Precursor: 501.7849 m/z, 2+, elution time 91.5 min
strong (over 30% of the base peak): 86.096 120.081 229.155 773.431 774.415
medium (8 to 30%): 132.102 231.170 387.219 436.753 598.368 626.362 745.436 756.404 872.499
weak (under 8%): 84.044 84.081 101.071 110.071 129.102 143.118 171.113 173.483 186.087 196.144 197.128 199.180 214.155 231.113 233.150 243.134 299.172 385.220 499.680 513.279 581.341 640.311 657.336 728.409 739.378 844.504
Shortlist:
1. QIGQFTVPL - probable, 90%
Modified residues: none; Formula: C47H75N11O13; Precursor mass error: +0.7 ppm; Bond coverage: 3 of 8; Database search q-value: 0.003; From protein: Interferon-induced 35 kDa protein (IFI35, P80217); Protein's organism: Homo sapiens; Residues whose order the peaks leave open: Q1-G3, Q4-V7
Peaks accounted for:
m/z 84.044: immonium Q-NH3
m/z 86.096: immonium L/I
m/z 101.071: a1
m/z 120.081: immonium F
m/z 132.102: y1
m/z 143.118: IG-CO internal
m/z 171.113: IG internal
m/z 186.087: GQ internal
m/z 197.128: VP internal
m/z 214.155: a2
m/z 229.155: y2
m/z 299.172: b3
m/z 657.336: b6-H2O
m/z 756.404: b7-H2O
m/z 774.415: b7

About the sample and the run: The sample analysed here came from Homo sapiens. No protease step here; the peptides were measured undigested. Instrument and fragmentation method: Orbitrap Fusion, HCD.